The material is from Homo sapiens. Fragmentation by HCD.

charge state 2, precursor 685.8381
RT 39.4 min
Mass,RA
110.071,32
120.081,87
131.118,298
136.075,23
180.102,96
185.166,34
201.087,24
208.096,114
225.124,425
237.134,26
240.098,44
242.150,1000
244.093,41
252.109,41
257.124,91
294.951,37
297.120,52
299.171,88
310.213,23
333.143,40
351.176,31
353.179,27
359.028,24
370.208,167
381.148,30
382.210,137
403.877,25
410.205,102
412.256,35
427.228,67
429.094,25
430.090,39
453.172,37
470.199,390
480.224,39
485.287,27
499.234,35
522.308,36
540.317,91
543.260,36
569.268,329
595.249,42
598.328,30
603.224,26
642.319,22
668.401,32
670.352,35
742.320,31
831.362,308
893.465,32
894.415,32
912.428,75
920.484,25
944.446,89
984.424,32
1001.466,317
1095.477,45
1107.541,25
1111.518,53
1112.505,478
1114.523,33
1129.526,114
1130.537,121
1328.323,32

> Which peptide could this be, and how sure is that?
IQQGLFDVHNEA, confident, 99%

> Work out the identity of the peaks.
110.07,imm(H)
120.08,imm(F)
201.09,y2-H2O
225.12,b2-NH3
237.13,int. VH
242.15,b2
244.09,int. NE
252.11,int. HN
257.12,int. QQ
299.17,int. QGL
333.14,y3
351.18,int. VHN
353.18,b3-NH3
370.21,b3
410.21,b4-NH3
427.23,b4
453.17,y4-NH3
470.20,y4
522.31,b5-H2O
540.32,b5
569.27,y5
670.35,b6-NH3
831.36,y7
944.45,y8
1001.47,y9
1111.52,y10-H2O
1112.51,y10-NH3
1129.53,y10
1130.54,y10 M+1

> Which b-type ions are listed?
b2, b3, b4 and b5.

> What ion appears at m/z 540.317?
m/z 540.317 is b5: the first 5 residues (IQQGL), charge 1+.

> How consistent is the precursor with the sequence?
The m/z calculates to 685.8386, so the error is -0.7 ppm.

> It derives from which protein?
Ras-related protein Rab-2B (RAB2B, Q8WUD1), residues 171 to 182.